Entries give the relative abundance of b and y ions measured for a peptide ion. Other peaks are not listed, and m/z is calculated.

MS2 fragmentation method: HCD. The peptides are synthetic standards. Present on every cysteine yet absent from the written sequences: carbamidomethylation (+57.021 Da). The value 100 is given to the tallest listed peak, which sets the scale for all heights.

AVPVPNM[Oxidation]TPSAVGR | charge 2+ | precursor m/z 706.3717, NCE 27
171.113	3	b2+
232.140	1	y2+
268.166	8	b3+
367.234	4	b4+
523.258	100	y10++
572.793	2	y11++
586.331	4	y6+
621.319	73	y12++
670.853	1	y13++
687.378	2	y7+
834.414	2	y8+
948.457	2	y9+
1045.510	37	y10+
1144.578	2	y11+
1241.631	7	y12+

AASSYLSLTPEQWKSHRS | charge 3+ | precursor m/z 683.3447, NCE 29
106.050	2	y1+
143.081	26	b2+
230.114	11	b3+
262.151	4	y2+
317.146	3	b4+
399.210	5	y3+
464.741	3	y7++
480.209	6	b5+
486.242	20	y4+
529.262	5	y8++
577.789	75	y9++
593.293	3	b6+
614.337	8	y5+
628.313	50	y10++
680.325	1	b7+
684.855	26	y11++
728.371	100	y12++
784.913	70	y13++
800.416	7	y6+
866.444	23	y14++
909.960	15	y15++
928.475	6	y7+
953.476	21	y16++
988.995	1	y17++
1057.517	3	y8+
1154.570	30	y9+
1255.618	8	y10+
1455.734	3	y12+

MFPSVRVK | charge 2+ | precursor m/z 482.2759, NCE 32
147.113	11	y1+
279.116	11	b2+
343.221	89	y6++
402.282	2	y3+
416.756	8	y7++
501.351	7	y4+
588.383	24	y5+
685.436	100	y6+
832.504	5	y7+

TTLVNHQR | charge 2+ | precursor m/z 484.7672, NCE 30
175.119	47	y1+
203.103	37	b2+
303.178	13	y2+
316.187	11	b3+
327.178	15	y5++
383.720	50	y6++
434.243	24	y7++
440.236	24	y3+
554.279	83	y4+
653.348	100	y5+
766.432	68	y6+

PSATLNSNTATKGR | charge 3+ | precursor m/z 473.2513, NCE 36
175.119	26	y1+
185.092	39	b2+
231.145	5	y4++
232.140	45	y2+
256.129	22	b3+
266.664	7	y5++
317.188	9	y6++
357.177	35	b4+
360.235	34	y3+
374.209	8	y7++
417.725	12	y8++
461.283	87	y4+
470.261	11	b5+
474.746	22	y9++
531.289	13	y10++
532.320	100	y5+
581.812	8	y11++
584.304	10	b6+
617.331	7	y12++
633.368	72	y6+
660.847	6	y13++
671.336	5	b7+
747.411	43	y7+
785.379	2	b8+
834.443	61	y8+
948.486	81	y9+
1061.570	19	y10+
1162.617	4	y11+

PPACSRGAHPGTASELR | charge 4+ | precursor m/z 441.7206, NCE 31
175.119	17	y1+
195.113	2	b2+
266.150	1	b3+
288.203	53	y2+
312.149	4	b9+++
363.507	7	b11+++
397.189	6	b12+++
399.190	8	b8++
415.722	72	y8++
417.246	8	y3+
467.719	100	b9++
484.251	2	y9++
500.244	2	y14+++
504.278	42	y4+
523.923	6	y15+++
544.756	2	b11++
548.281	1	y11++
556.274	61	y16+++
575.315	41	y5+
595.280	2	b12++
630.799	2	b13++
669.847	3	y13++
674.315	2	b14++
676.362	50	y6+
733.384	79	y7+
749.863	12	y14++
785.381	17	y15++
797.372	9	b8+
830.437	33	y8+
934.431	2	b9+